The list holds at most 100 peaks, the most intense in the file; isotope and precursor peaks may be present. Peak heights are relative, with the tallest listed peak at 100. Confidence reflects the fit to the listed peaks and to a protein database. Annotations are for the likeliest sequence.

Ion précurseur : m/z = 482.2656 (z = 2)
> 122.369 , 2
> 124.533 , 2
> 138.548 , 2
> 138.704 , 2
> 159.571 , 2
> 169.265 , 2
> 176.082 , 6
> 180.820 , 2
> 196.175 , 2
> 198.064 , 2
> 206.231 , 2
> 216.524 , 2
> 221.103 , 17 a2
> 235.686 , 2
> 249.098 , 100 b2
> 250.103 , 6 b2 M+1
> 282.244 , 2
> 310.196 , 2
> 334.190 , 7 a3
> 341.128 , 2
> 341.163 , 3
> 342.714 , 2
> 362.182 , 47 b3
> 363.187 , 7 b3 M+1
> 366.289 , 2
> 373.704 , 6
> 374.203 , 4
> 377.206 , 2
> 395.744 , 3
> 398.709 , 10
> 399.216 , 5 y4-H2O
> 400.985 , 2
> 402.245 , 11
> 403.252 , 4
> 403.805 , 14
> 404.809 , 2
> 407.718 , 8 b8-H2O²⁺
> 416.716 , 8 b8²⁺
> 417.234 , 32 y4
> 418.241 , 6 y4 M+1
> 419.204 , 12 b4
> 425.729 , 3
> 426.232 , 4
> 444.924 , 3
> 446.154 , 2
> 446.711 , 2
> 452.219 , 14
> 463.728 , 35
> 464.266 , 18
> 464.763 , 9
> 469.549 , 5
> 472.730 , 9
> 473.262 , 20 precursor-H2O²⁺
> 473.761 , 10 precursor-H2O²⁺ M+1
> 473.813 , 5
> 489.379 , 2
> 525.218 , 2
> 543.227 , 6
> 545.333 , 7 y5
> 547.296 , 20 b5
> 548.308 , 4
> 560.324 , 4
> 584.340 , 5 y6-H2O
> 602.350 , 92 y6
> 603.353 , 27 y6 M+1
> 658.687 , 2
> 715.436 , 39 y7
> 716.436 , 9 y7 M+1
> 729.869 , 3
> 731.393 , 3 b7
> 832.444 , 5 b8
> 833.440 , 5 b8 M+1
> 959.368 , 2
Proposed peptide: [Gln->pyro-Glu]-QHIGKPSTI (confidence 0.99)
Elemental formula: C43H70N12O13; Precursor mass error: -2.0 ppm; Bonds covered: 6 of 8; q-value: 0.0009; Protein: Large ribosomal subunit protein uL2 (RPL8, P62917); Protein positions: 217-225; Organism: Homo sapiens; Observed mass: 962.517 Da

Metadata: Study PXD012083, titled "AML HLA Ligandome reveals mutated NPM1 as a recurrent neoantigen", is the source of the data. The biological material was derived from Homo sapiens. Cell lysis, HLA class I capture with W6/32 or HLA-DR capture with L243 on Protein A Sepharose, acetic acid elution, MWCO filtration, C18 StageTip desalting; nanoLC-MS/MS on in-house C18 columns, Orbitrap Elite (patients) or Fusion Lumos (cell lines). Sample details: material: peripheral blood mononuclear cells; clinical group: acute myeloid leukemia; extract: HLA-bound peptides (immunoprecipitation). The peptides were not produced by a protease digestion step. Ions fragmented via CID.